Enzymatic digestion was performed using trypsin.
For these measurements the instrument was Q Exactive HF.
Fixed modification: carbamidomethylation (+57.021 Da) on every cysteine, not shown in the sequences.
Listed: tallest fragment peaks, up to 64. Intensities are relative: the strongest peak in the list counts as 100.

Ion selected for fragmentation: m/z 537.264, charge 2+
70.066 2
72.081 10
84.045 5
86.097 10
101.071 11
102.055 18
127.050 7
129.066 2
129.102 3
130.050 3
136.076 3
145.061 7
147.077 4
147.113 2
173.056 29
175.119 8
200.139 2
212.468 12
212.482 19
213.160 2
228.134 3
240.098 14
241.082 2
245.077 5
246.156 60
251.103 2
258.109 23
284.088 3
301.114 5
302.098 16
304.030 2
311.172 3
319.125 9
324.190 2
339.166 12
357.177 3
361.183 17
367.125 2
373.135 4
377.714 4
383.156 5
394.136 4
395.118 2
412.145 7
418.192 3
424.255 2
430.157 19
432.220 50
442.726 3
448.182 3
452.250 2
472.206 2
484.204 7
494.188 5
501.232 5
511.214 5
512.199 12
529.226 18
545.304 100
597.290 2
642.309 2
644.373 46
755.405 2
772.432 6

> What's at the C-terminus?
R (arginine).

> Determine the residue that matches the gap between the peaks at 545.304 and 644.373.
A gap of 99.069 fits valine (V), residue mass 99.068.

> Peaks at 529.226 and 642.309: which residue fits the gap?
Observed 113.083, residue mass 113.084, matched to leucine or isoleucine (L/I).

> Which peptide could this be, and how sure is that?
  GDEQVIADAR	0.99

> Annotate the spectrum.
mz,ion
175.119,y1
246.156,y2
361.183,y3
432.220,y4
545.304,y5
644.373,y6
772.432,y7
173.056,b2
302.098,b3
430.157,b4
529.226,b5
642.309,b6
755.405,y7-NH3
377.714,y7-H2O 2+
442.726,y8-NH3 2+
284.088,b3-H2O
412.145,b4-H2O
511.214,b5-H2O
512.199,b5-NH3
145.061,a2
501.232,a5
200.139,internal-QV-CO
213.160,internal-VI
228.134,internal-QV
240.098,internal-EQ-H2O
245.077,internal-DE
258.109,internal-EQ
339.166,internal-EQV-H2O
357.177,internal-EQV
373.135,internal-DEQ
472.206,internal-DEQV
72.081,V immonium
84.045,E-H2O immonium
86.097,L/I immonium
101.071,Q immonium
102.055,E immonium